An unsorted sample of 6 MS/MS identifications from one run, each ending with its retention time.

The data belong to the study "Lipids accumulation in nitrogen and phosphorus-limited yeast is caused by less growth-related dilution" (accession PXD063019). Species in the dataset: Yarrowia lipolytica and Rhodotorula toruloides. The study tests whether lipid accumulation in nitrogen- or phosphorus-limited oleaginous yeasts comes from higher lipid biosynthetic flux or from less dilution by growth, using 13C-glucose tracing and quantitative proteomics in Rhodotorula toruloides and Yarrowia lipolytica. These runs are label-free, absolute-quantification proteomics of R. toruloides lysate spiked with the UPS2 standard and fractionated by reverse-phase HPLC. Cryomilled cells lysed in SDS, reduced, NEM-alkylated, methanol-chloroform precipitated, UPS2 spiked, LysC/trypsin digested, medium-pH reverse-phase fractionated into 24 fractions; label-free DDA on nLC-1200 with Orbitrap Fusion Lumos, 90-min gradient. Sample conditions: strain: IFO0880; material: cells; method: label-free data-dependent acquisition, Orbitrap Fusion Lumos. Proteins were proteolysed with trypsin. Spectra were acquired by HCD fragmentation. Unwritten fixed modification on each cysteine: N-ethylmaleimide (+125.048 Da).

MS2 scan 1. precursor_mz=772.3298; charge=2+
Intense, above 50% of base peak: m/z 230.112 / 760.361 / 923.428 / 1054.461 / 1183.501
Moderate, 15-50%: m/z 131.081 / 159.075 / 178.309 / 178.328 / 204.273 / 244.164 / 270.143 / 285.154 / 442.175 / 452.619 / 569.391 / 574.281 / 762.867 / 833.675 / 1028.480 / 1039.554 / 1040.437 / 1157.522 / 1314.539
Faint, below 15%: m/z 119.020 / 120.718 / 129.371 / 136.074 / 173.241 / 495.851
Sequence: SAAMEMYWNSEPK
P(correct): 99%
Matched peaks: 131.08 -> a2, 136.07 -> immonium Y, 159.08 -> b2, 230.11 -> b3, 244.16 -> y2, 574.28 -> y5, 760.36 -> y6, 923.43 -> y7, 1054.46 -> y8, 1183.50 -> y9, 1314.54 -> y10
tR = 55.3 min

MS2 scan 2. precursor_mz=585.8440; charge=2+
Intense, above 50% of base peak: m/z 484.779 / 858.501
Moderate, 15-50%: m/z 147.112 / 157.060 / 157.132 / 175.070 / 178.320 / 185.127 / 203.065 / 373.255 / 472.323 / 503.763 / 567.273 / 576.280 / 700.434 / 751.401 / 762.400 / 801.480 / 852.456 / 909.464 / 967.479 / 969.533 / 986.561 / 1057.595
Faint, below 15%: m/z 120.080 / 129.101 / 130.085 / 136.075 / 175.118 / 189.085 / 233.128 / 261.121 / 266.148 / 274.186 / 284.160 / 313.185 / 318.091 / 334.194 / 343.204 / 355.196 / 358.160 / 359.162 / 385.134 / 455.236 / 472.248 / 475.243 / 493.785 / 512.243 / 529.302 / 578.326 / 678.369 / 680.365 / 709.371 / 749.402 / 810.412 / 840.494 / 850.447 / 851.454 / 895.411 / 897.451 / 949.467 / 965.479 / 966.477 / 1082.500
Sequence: IAQGTDIVVVR
P(correct): 99%
Matched peaks: 157.13 -> a2, 175.12 -> y1, 185.13 -> b2, 274.19 -> y2, 313.19 -> b3, 373.26 -> y3, 472.32 -> y4, 484.78 -> y9-H2O²⁺, 493.79 -> y9²⁺, 529.30 -> y10²⁺, 700.43 -> y6, 801.48 -> y7, 840.49 -> y8-H2O, 858.50 -> y8, 969.53 -> y9-NH3, 986.56 -> y9, 1057.60 -> y10
tR = 47.6 min

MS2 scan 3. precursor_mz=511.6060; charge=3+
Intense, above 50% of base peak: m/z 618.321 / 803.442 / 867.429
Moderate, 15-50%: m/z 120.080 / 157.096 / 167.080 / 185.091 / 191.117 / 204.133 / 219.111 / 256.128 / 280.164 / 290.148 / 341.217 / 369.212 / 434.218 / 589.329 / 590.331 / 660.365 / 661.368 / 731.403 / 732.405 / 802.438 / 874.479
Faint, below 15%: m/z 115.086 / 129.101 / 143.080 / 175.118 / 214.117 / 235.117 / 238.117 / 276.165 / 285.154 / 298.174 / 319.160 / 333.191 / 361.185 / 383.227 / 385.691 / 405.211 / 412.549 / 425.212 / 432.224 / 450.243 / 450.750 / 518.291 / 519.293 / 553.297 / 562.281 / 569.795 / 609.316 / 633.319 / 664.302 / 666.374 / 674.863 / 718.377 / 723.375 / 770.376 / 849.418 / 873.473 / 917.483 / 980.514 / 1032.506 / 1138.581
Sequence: PSLPSAIPHATAAN(deam)GK
P(correct): 98%
Matched peaks: 115.09 -> int AA-CO, 129.10 -> y1-H2O, 143.08 -> int AA, 157.10 -> a2, 167.08 -> b2-H2O, 185.09 -> b2, 204.13 -> y2, 235.12 -> int PH, 238.12 -> int PSA-H2O, 256.13 -> int PSA, 280.16 -> b3-H2O, 298.17 -> b3, 319.16 -> y3, 369.21 -> int LPSA, 385.69 -> y8²⁺, 412.55 -> y13³⁺, 425.21 -> y9-H2O²⁺, 434.22 -> y9²⁺, 450.24 -> y14³⁺, 450.75 -> b9²⁺, 553.30 -> b6, 562.28 -> y6, 569.80 -> y12²⁺, 609.32 -> y13-H2O²⁺, 618.32 -> y13²⁺, 633.32 -> y7, 666.37 -> b7, 674.86 -> y14²⁺, 718.38 -> y15²⁺, 770.38 -> y8, 849.42 -> y9-H2O, 867.43 -> y9, 980.51 -> y10, 1138.58 -> y12
tR = 44.5 min

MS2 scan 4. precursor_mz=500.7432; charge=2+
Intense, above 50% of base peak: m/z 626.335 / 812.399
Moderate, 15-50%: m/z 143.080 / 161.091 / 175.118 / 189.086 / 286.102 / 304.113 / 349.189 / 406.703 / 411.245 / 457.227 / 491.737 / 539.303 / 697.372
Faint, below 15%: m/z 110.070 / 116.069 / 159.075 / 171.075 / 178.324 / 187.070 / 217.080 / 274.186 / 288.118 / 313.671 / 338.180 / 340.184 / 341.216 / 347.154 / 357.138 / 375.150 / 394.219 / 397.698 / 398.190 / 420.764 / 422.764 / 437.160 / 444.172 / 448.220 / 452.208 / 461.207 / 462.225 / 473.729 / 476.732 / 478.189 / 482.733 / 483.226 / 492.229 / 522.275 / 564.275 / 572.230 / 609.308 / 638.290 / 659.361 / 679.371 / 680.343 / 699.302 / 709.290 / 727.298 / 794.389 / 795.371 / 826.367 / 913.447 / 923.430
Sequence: STDASQHVR
P(correct): 99%
Matched peaks: 110.07 -> immonium H, 159.08 -> int AS, 161.09 -> a2, 171.08 -> b2-H2O, 175.12 -> y1, 187.07 -> int DA, 189.09 -> b2, 217.08 -> int TD, 274.19 -> y2, 286.10 -> b3-H2O, 288.12 -> int TDA, 304.11 -> b3, 313.67 -> y5²⁺, 340.18 -> y6-H2O²⁺, 347.15 -> a4, 349.19 -> y6²⁺, 357.14 -> b4-H2O, 375.15 -> b4, 394.22 -> y3-NH3, 397.70 -> y7-H2O²⁺, 398.19 -> y7-NH3²⁺, 406.70 -> y7²⁺, 411.25 -> y3, 444.17 -> b5-H2O, 448.22 -> y8-H2O²⁺, 457.23 -> y8²⁺, 491.74 -> parent-H2O²⁺, 492.23 -> parent-NH3²⁺, 522.28 -> y4-NH3, 539.30 -> y4, 572.23 -> b6-H2O, 609.31 -> y5-NH3, 626.34 -> y5, 680.34 -> y6-NH3, 697.37 -> y6, 699.30 -> a7, 709.29 -> b7-H2O, 727.30 -> b7, 794.39 -> y7-H2O, 795.37 -> y7-NH3, 812.40 -> y7, 826.37 -> b8, 913.45 -> y8
tR = 25.5 min

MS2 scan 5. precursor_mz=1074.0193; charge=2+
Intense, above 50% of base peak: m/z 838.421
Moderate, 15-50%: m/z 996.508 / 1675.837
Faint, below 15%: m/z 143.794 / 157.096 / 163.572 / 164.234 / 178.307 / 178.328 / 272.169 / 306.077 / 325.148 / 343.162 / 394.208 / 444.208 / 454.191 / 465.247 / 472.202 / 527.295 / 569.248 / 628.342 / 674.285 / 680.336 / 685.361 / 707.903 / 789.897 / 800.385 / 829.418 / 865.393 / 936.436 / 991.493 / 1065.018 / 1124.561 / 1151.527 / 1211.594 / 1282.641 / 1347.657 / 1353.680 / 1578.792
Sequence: SPSAEPPQAASQPVN(deam)GTPASPR
P(correct): 99%
Matched peaks: 157.10 -> a2, 272.17 -> y2, 325.15 -> b4-H2O, 343.16 -> b4, 394.21 -> int PPQA, 444.21 -> a5, 454.19 -> b5-H2O, 465.25 -> int PPQAA, 472.20 -> b5, 527.30 -> y5, 569.25 -> b6, 628.34 -> y6, 685.36 -> y7, 789.90 -> y16²⁺, 800.39 -> y8, 829.42 -> y17-H2O²⁺, 838.42 -> y17²⁺, 865.39 -> b9, 936.44 -> b10, 996.51 -> y10, 1065.02 -> parent-H2O²⁺, 1124.56 -> y11, 1151.53 -> b12, 1211.59 -> y12, 1282.64 -> y13, 1347.66 -> b14, 1353.68 -> y14, 1578.79 -> y16, 1675.84 -> y17
tR = 34.9 min

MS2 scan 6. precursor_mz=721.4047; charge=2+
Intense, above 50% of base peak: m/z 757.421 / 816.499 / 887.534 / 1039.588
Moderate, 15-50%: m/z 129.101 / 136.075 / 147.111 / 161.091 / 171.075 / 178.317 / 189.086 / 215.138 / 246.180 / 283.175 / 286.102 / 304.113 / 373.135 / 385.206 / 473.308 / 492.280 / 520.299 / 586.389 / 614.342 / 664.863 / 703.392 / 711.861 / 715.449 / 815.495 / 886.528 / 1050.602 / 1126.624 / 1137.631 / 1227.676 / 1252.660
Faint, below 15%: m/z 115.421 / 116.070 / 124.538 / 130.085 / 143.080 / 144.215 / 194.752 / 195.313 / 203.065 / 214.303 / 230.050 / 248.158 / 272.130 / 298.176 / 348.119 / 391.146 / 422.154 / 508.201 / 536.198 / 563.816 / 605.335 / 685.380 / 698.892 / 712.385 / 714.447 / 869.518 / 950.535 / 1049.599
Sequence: ITTSPGKPPAPFTK
P(correct): 99%
Matched peaks: 129.10 -> y1-H2O, 130.09 -> y1-NH3, 147.11 -> y1, 215.14 -> b2, 248.16 -> y2, 283.18 -> int PGK, 298.18 -> b3-H2O, 385.21 -> b4-H2O, 492.28 -> y4, 520.30 -> y10²⁺, 563.82 -> y11²⁺, 605.34 -> y12-H2O²⁺, 614.34 -> y12²⁺, 664.86 -> y13²⁺, 685.38 -> b7, 757.42 -> y7, 950.54 -> b10, 1039.59 -> y10, 1126.62 -> y11, 1227.68 -> y12
tR = 52.8 min